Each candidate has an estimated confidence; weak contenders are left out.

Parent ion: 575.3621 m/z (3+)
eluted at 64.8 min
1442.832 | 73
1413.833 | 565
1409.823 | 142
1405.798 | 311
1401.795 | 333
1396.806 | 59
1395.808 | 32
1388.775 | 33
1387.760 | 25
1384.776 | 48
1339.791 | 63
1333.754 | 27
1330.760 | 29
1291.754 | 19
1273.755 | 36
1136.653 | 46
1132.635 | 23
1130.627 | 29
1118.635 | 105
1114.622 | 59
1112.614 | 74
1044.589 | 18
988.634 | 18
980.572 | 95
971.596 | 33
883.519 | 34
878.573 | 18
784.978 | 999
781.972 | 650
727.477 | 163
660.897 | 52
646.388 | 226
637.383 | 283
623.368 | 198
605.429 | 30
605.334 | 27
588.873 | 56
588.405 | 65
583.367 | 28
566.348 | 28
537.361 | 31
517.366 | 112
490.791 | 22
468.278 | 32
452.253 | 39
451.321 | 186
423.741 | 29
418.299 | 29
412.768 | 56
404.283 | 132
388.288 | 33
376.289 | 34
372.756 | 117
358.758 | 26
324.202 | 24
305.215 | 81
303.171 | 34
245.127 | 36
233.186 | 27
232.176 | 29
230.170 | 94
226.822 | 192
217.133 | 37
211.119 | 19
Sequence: [TMTpro]-VIARPFIGDK[TMTpro], 0.99
Theoretical neutral mass: 1723.0642 Da
Precursor error: +0.2 ppm
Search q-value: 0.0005
Measured neutral mass: 1723.064 Da
Labelled peaks: y1 at 451.321, y2 at 566.348, y3 at 623.368, y5 at 883.519, y6 at 980.572, y6++ at 490.791, y9++ at 660.897, b1 at 404.283, b2 at 517.366, b3 at 588.405, b4++ at 372.756, b6 at 988.634, b9 at 1273.755, b9++ at 637.383, b4-NH3 at 727.477, b5-NH3++ at 412.768, b6-NH3 at 971.596, a1 at 376.289, intact tag at 305.215

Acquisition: Protease: trypsin. The instrument used was Orbitrap Fusion Lumos.